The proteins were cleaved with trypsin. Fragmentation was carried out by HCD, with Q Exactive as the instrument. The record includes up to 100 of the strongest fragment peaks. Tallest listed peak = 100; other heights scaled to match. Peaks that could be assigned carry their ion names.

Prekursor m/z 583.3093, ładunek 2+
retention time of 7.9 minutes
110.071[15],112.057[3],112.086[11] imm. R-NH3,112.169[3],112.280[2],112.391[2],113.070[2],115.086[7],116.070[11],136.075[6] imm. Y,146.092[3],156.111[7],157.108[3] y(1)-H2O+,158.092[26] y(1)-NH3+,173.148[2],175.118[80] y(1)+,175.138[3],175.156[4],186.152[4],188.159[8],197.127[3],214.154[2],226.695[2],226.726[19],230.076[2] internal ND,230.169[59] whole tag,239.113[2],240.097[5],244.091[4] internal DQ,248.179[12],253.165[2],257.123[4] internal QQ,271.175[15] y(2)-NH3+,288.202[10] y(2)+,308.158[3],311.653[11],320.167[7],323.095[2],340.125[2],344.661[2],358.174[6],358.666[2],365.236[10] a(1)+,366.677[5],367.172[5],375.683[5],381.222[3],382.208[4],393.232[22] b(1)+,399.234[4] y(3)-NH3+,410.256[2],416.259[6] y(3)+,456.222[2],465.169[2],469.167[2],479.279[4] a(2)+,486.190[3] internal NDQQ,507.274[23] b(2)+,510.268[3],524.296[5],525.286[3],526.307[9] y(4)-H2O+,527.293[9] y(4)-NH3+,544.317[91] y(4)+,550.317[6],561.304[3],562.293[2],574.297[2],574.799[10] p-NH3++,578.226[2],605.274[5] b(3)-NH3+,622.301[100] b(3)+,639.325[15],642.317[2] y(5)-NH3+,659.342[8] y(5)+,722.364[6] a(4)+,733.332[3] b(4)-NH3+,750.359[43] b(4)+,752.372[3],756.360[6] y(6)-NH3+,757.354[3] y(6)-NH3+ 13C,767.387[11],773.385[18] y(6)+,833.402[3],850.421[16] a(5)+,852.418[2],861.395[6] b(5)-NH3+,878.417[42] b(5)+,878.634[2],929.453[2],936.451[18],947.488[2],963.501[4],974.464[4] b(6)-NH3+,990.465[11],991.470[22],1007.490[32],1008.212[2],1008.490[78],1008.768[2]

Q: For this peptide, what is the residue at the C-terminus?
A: Residue: arginine (R).

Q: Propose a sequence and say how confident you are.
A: (+229.16)-YNDQQLR
Probability correct: 0.99

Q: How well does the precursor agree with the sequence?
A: A theoretical m/z of 583.3118 puts the error at -4.3 ppm.